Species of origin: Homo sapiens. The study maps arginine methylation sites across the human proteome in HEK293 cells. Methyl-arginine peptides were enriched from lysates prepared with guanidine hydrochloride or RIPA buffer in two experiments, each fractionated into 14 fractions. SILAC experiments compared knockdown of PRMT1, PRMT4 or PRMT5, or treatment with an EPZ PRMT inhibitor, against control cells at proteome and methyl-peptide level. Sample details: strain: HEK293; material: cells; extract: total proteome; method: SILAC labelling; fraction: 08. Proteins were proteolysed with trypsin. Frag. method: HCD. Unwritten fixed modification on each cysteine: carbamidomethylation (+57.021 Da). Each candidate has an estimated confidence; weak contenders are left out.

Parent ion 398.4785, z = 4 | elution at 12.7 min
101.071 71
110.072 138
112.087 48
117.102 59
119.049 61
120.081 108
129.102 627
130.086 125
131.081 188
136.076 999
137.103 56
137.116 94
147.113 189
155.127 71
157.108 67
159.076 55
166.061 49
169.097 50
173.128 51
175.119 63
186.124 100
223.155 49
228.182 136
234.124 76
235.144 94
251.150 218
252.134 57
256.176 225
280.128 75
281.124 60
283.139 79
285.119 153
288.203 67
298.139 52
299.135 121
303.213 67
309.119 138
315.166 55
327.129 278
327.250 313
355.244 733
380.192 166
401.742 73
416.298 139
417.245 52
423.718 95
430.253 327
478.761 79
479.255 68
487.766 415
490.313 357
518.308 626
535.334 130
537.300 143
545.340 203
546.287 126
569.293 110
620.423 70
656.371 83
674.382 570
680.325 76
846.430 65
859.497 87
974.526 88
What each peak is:
y1+ +K	147.113
y2+ +R	303.213
y3+ +I	416.298
y4+ +E	545.340
y5+ +E	674.382
y6++ +K	401.742
y7+ +G	859.497
y7++	430.253
y8+ +D	974.526
y8++	487.766
y9++ +V	537.300
b2+ +RV	256.176
b3+ +V	355.244
b4+ +Y	518.308
y1-H2O+	129.102
y1-NH3+	130.086
y5-H2O+	656.371
y8-H2O++	478.761
y8-NH3++	479.255
b2-NH3++	120.081
a2+	228.182
a3+	327.250
a4+	490.313
int(GK)	186.124
int(GKE)	315.166
imm. R-NH3	112.087
imm. Y	136.076
Candidate peptides:
  RVVYVDGKEEIRK (confidence 99%)
Mods: none; Monoisotopic mass: 1589.8889 Da; Mass error: -2.5 ppm; Intensity explained: 67%; Neutral mass: 1589.885 Da